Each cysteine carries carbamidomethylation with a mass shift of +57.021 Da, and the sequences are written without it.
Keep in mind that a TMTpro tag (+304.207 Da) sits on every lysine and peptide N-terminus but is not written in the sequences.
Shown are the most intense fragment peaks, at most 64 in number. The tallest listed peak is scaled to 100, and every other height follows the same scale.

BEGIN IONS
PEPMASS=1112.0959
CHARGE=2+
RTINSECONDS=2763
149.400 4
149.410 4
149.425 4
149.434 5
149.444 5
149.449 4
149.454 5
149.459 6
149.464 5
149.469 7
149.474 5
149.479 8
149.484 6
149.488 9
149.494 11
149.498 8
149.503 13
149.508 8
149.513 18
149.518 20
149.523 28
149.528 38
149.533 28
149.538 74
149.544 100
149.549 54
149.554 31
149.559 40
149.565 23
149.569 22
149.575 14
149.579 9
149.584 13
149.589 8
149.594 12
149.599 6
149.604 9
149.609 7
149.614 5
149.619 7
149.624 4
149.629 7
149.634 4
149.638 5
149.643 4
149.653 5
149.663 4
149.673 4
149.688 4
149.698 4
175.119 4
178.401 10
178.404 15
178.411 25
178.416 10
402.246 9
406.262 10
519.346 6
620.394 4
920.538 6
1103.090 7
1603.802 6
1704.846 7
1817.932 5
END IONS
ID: TLTGTAALTVQ[Deamidated]SQEDNLR
Chance of being right: 35%
Next best: TLTGTAALTVQSQ[Deamidated]EDNLR, 30%; another sequence or form, 35%
Precursor neutral mass: 2222.177 Da
Labelled peaks (first sequence): 406.262 b1 | 402.246 y3 | 1103.090 prec-H2O++ | 1704.846 y16 | 1603.802 y15 | 519.346 b2 | 920.538 b7 | 1817.932 y17 | 620.394 b3 | 175.119 y1

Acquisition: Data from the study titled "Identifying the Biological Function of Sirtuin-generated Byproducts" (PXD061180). The material is from Homo sapiens. Sample details: strain: HCT116; material: cell lysate; extract: soluble fraction after 48-58 °C heat gradient; multiplexed treatments: water control, O-acetyl-ADP-ribose, ADP-ribose, nicotinamide, NAD, AMP (1 mM each). Proteolytic enzyme: trypsin. Peptides were fragmented with HCD and the spectra were recorded on Orbitrap Fusion Lumos.